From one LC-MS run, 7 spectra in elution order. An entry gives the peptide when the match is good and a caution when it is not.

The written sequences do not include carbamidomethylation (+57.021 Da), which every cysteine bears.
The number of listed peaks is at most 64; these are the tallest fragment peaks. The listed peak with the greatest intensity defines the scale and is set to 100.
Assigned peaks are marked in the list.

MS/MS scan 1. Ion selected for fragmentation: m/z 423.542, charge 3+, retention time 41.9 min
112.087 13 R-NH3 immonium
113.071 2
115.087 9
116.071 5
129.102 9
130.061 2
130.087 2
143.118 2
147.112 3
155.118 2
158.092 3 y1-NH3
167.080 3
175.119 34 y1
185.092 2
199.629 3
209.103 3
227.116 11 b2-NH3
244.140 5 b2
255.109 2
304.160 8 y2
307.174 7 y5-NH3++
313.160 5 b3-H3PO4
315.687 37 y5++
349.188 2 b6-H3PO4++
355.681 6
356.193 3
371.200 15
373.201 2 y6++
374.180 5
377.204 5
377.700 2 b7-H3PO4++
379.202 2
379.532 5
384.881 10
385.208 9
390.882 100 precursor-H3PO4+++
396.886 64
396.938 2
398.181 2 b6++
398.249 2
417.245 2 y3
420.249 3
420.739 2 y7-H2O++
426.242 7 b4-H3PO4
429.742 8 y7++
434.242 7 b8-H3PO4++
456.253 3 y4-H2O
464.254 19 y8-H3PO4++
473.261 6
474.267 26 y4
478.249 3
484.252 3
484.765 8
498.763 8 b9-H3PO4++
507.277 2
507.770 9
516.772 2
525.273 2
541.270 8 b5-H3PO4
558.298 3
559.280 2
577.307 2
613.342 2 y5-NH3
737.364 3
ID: SRS[+79.9663]IDRGLER (prob. 99%)
Elemental formula: C47H86N19O20P | Matched intensity: 59% | Source protein: Pre-mRNA-splicing factor 38B (PRPF38B, Q5VTL8) | Neutral mass: 1267.604 Da

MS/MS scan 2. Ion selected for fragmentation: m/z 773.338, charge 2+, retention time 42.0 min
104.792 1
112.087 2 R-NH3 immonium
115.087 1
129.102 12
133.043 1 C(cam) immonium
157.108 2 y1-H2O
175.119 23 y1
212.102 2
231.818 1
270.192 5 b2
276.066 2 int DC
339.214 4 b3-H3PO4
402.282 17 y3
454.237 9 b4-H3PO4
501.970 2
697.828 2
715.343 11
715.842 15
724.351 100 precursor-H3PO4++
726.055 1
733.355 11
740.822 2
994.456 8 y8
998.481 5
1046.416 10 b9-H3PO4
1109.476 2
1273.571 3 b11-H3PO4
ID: RLS[+79.9663]DCESTDVKR (prob. 90%)
Elemental formula: C57H101N20O26PS | Matched intensity: 73% | Source protein: Probable helicase senataxin (SETX, Q7Z333) | Neutral mass: 1544.661 Da

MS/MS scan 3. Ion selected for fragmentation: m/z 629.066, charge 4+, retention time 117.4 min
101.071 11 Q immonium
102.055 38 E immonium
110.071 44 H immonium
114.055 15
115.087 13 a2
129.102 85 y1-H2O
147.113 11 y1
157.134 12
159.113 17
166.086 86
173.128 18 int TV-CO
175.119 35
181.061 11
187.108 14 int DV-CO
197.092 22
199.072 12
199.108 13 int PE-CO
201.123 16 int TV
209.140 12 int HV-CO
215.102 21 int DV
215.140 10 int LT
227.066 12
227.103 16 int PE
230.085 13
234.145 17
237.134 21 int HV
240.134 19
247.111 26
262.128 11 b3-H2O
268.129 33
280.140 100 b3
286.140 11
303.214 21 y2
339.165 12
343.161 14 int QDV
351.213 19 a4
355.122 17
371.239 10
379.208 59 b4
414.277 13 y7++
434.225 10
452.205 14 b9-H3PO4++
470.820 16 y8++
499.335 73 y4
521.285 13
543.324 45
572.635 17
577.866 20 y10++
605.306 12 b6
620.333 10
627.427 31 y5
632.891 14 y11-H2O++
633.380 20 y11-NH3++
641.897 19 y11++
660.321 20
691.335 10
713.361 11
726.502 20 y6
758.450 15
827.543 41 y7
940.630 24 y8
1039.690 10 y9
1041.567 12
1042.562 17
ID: AAHVPENS[+79.9663]DTEQDVLTVKPVRK (prob. 75%); AAHVPENSDT[+79.9663]EQDVLTVKPVRK (prob. 20%)
Source protein: Zinc finger protein 106 (ZNF106, Q9H2Y7) | Neutral mass: 2512.235 Da

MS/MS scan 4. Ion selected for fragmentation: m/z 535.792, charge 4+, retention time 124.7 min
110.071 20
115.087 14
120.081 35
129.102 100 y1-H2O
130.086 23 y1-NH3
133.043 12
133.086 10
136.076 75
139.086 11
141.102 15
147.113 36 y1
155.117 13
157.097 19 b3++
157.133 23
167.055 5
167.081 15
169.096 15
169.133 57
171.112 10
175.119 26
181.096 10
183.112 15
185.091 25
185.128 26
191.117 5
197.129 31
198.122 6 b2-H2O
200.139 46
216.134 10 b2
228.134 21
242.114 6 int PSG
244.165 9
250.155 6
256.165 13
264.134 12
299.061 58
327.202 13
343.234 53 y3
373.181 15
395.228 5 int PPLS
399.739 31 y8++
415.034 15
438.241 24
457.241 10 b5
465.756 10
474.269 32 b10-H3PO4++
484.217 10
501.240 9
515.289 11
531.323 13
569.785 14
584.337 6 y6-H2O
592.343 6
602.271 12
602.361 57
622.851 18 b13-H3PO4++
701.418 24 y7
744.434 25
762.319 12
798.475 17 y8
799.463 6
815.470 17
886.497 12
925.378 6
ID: KSPSGPVKS[+79.9663]PPLSPVGTTPVK (prob. 85%); other (prob. 15%)
Elemental formula: C93H159N24O31P | Matched intensity: 30% | Source protein: Ashwin (C2orf49, Q9BVC5) | Neutral mass: 2139.139 Da

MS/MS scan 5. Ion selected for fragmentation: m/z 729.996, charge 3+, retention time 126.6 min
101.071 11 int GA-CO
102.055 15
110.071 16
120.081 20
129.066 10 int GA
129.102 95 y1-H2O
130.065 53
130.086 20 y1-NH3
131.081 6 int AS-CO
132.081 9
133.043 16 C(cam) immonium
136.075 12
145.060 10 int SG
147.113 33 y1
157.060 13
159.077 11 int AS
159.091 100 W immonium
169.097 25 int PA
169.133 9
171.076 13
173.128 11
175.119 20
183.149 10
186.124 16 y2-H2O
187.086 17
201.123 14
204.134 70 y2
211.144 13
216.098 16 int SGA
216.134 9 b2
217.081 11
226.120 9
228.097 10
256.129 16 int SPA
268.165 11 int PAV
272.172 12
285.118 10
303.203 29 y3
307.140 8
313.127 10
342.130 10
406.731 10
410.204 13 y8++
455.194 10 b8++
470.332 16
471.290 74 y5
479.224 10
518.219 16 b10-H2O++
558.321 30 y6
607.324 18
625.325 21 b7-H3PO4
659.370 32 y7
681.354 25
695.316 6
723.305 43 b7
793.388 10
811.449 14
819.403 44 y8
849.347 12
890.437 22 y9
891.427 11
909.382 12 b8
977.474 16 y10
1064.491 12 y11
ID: KSSS[+79.9663]GPVWSGASSACTSPAVGK (prob. 50%); KSS[+79.9663]SGPVWSGASSACTSPAVGK (prob. 45%)
Source protein: G2 and S phase-expressed protein 1 (GTSE1, Q9NYZ3) | Neutral mass: 2186.966 Da

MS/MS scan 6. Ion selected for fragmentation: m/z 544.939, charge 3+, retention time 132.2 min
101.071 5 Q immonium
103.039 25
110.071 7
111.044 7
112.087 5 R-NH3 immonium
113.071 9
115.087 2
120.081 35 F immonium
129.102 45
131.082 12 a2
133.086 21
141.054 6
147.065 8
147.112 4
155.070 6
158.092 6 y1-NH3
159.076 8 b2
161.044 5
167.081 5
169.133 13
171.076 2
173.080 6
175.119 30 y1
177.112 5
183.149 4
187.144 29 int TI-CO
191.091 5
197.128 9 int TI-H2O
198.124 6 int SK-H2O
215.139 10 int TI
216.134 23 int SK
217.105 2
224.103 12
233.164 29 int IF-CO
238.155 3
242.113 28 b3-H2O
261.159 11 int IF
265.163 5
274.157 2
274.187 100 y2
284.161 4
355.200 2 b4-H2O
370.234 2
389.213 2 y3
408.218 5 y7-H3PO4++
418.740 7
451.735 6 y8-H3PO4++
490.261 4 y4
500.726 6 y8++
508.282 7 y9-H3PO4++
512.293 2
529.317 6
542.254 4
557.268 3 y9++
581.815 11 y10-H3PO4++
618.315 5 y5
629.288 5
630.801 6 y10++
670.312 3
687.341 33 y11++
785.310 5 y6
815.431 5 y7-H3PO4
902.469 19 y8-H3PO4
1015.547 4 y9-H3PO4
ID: ASTIFLSKS[+79.9663]QTDVR (prob. 98%)
Elemental formula: C67H114N19O26P | Matched intensity: 66% | Neutral mass: 1631.795 Da

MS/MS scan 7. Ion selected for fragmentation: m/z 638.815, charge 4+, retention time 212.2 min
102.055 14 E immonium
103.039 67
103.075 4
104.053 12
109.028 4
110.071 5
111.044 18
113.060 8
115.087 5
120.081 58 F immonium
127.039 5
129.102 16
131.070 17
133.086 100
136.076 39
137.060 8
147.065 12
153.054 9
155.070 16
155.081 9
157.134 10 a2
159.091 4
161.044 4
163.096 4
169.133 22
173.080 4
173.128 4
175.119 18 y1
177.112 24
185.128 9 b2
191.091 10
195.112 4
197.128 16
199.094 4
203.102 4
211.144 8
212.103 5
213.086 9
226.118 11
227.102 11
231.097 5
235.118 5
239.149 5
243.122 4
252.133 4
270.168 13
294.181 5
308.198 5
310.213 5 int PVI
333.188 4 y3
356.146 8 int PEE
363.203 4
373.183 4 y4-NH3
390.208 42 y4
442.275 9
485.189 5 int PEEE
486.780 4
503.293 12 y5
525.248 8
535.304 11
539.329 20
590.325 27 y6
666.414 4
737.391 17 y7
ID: LAPEEEAGGAGT[+79.9663]PVITEIFSLGGTR (prob. 65%); LAPEEEAGGAGTPVIT[+79.9663]EIFSLGGTR (prob. 25%)
Source protein: Methyl-CpG-binding domain protein 1 (MBD1, Q9UIS9) | Neutral mass: 2551.231 Da

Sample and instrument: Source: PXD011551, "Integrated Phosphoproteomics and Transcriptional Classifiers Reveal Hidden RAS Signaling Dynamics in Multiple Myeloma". The sample was taken from Homo sapiens. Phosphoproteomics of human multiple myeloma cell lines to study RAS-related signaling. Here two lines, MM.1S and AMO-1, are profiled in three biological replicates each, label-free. Sample conditions: health: multiple myeloma; strain: AMO-1; extract: phosphopeptide enrichment (Fe3+-IMAC). Proteins were cut into peptides with trypsin. Fragmentation by HCD; spectra measured on Q Exactive Plus.